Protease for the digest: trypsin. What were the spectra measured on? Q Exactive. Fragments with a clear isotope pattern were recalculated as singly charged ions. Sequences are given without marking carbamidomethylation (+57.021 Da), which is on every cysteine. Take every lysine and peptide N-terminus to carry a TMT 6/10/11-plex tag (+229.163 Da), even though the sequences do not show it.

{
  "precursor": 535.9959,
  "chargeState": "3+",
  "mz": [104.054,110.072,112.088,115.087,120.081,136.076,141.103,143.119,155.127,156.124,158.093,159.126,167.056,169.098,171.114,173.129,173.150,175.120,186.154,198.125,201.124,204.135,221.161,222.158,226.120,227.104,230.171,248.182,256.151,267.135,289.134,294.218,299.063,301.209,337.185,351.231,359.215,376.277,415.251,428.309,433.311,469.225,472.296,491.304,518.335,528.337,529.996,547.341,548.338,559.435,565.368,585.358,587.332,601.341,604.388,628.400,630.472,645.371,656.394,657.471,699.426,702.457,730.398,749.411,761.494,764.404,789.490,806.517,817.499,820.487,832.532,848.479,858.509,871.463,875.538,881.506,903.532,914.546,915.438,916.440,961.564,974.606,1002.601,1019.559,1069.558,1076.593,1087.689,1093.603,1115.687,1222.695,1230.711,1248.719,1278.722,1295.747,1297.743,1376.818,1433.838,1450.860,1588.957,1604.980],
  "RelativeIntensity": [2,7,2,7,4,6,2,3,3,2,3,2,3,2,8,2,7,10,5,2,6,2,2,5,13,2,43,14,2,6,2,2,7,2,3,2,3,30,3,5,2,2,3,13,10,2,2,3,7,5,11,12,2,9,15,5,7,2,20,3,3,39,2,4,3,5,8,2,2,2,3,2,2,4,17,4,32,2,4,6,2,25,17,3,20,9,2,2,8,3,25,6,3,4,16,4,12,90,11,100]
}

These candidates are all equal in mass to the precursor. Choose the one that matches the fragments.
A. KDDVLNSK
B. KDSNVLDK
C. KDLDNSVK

B = KDSNVLDK. b and y ions matched in the spectrum: 6 for A, 12 for B and 5 for C.

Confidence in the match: firm
Fragment assignments:
ion	m/z
intact tag	230.171
b1^2	294.218
y1	376.277
y2	491.304
precursor-18^3	529.996
a1	559.435
y3	604.388
b2	702.457
a3	761.494
b3	789.490
y5	817.499
a4	875.538
b4	903.532
a5	974.606
b5	1002.601
y7	1019.559
a6	1087.689
b6	1115.687
b7	1230.711